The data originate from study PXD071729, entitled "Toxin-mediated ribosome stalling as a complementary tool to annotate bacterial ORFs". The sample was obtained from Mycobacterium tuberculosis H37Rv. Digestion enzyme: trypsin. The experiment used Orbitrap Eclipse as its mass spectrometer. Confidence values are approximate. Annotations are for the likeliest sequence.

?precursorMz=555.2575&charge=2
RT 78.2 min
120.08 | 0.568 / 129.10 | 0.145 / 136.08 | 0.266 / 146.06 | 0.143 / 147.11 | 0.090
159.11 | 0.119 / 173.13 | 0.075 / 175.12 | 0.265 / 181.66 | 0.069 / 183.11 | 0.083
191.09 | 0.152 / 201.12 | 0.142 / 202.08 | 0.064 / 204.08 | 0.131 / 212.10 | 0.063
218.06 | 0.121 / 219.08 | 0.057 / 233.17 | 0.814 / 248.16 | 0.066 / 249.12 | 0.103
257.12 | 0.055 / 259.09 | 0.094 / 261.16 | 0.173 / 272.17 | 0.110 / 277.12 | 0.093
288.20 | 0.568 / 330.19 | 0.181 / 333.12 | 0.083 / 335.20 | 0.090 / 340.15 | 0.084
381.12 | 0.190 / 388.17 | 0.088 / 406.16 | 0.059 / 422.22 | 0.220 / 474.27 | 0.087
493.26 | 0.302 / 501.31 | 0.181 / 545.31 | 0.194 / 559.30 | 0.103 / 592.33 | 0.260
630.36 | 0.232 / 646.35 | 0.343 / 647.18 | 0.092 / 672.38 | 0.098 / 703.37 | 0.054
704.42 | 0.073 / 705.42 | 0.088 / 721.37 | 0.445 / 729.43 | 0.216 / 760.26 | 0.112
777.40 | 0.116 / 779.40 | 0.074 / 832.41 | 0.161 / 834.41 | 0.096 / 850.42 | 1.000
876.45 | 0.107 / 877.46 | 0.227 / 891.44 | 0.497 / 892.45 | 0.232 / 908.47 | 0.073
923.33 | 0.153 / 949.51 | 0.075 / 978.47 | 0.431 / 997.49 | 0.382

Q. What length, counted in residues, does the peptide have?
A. Residues: 11.

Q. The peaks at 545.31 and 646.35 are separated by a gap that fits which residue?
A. A gap of 101.04 fits threonine (T), residue mass 101.05.

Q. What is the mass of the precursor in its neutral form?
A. Neutral mass = 2 × (m/z − 1.00728) = 1108.500 Da.

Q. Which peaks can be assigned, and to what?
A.
  175.12 y1
  191.09 a2
  202.08 internal SGG
  219.08 b2
  288.20 y2
  333.12 b4
  474.27 y4
  545.31 y5
  646.35 y6
  777.40 y7
  834.41 y8
  891.44 y9
  978.47 y10

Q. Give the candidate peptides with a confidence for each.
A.
* MSGGMTAADLR 99%
Looks chimeric with: LFEEVASSTK, charge 2, m/z 555.79; its peaks: y1 147.11, y2 248.16, b2 261.16, y3 335.20, y4 422.22, y5 493.26, y6 592.33, y7 721.37, y8 850.42, y9 997.49